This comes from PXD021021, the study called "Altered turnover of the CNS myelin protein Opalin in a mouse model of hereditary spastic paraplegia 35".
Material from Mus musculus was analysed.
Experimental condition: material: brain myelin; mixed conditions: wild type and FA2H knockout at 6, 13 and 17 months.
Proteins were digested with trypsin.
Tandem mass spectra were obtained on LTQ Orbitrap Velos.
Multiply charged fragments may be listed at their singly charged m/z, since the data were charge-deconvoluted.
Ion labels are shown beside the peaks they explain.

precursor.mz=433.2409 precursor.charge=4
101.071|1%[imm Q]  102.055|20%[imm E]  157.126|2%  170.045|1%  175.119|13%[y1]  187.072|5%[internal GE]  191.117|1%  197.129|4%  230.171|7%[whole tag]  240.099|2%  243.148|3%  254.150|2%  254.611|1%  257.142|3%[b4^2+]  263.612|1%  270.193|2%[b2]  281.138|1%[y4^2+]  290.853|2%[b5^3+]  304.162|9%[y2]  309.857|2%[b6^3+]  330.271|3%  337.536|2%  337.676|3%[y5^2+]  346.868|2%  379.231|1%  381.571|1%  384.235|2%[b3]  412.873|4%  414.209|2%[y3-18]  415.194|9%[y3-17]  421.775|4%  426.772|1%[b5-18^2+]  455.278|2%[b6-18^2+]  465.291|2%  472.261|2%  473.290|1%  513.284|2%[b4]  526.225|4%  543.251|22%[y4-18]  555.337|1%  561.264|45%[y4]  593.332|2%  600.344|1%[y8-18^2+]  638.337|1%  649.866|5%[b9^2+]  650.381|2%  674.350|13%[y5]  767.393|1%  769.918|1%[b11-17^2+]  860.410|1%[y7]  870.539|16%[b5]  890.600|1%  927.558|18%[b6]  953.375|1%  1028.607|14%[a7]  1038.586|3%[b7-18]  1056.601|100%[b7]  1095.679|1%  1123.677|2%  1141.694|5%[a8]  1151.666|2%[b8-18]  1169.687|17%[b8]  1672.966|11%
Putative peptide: IRNEK(+229.16)GEIEQER
Assignment confidence: confident, 99%
Molecular formula: C69[13C]4H125N22[15N]O25
Theoretical neutral mass: 1728.9322 Da
Precursor mass error: +1.4 ppm
Matched intensity: 84%
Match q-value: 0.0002
Residues whose order the peaks leave open: I1-R2